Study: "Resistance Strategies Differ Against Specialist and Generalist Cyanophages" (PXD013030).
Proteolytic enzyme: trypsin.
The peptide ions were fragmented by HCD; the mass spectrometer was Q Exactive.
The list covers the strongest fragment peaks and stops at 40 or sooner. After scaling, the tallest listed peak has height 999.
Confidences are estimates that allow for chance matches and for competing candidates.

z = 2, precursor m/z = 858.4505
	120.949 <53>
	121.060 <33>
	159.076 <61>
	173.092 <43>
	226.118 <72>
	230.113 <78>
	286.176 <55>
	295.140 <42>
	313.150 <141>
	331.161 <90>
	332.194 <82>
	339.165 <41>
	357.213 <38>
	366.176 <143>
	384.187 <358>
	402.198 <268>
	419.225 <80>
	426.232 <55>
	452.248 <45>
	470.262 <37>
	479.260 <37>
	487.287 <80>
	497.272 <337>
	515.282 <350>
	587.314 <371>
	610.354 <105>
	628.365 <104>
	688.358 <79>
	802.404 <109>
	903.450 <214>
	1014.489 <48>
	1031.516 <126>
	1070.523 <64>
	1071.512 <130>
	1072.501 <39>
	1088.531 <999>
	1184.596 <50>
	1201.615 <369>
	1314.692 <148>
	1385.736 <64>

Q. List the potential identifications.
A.
1. SAATALIGQTNTPASGGAK, secure, 99%

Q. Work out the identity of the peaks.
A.
ion	m/z
y12	1088.531
y7	587.314
y13	1201.615
b5-H2O	384.187
b6	515.282
b6-H2O	497.272
b5	402.198
y10	903.450
y14	1314.692
b4-H2O	313.150
y12-NH3	1071.512
y11	1031.516
y9	802.404
b7-H2O	610.354
b7	628.365
b4	331.161
y4	332.194
a6	487.287
y5	419.225
y8	688.358
b3	230.113
y15	1385.736
y12-H2O	1070.523
b2	159.076
TAL internal	286.176
y13-NH3	1184.596
y11-NH3	1014.489
AT internal	173.092
ATAL internal	357.213

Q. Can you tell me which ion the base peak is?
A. The ion at m/z 1088.531 is y12, corresponding to the last 12 residues (GQTNTPASGGAK), charge 1+.

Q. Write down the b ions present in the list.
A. b2, b3, b4, b5, b6 and b7.